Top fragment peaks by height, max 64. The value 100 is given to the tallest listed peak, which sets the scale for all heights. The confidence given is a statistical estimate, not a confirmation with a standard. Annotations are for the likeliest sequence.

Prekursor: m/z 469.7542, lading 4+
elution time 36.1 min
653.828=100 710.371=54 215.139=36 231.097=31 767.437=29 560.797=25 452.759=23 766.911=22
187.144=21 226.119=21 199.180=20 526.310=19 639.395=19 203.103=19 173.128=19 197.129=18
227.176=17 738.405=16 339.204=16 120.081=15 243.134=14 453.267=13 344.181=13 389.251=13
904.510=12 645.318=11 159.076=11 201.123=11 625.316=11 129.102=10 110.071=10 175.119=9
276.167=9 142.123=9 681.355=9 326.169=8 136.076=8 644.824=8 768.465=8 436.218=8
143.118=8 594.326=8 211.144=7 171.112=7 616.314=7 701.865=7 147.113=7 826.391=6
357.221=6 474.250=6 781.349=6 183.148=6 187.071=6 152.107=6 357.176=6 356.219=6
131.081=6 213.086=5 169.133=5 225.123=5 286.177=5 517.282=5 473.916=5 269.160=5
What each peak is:
immonium H: 110.071
int LG-CO: 143.118
int GE-CO: 159.076
int LG: 171.112
y1: 175.119
int GE: 187.071
a2: 187.144
b2-H2O: 197.129
int LL-CO: 199.180
int TE-CO: 203.103
int TE-H2O: 213.086
b2: 215.139
int EL-H2O: 225.123
int LL: 227.176
int TE: 231.097
int EL: 243.134
y2: 276.167
b3-H2O: 326.169
b3: 344.181
int ELL: 356.219
y3: 389.251
y11 3+: 436.218
y7 2+: 452.759
y12 3+: 473.916
y12 3+ M+1: 474.250
y8 2+: 517.282
y4: 526.310
y9 2+: 560.797
y10-H2O 2+: 616.314
y10 2+: 625.316
y5: 639.395
y11-H2O 2+: 644.824
y11-NH3 2+: 645.318
y11 2+: 653.828
y12 2+: 710.371
b7-H2O: 738.405
y13 2+: 766.911
y7: 904.510
Interpretation: LTELLGESEHQLHLTR 99%
Chemical formula: C81H134N24O27
Share of listed intensity explained: 72%
Bond coverage: 13 of 15

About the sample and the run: The fragmentation method was HCD. Material: synthetic peptides.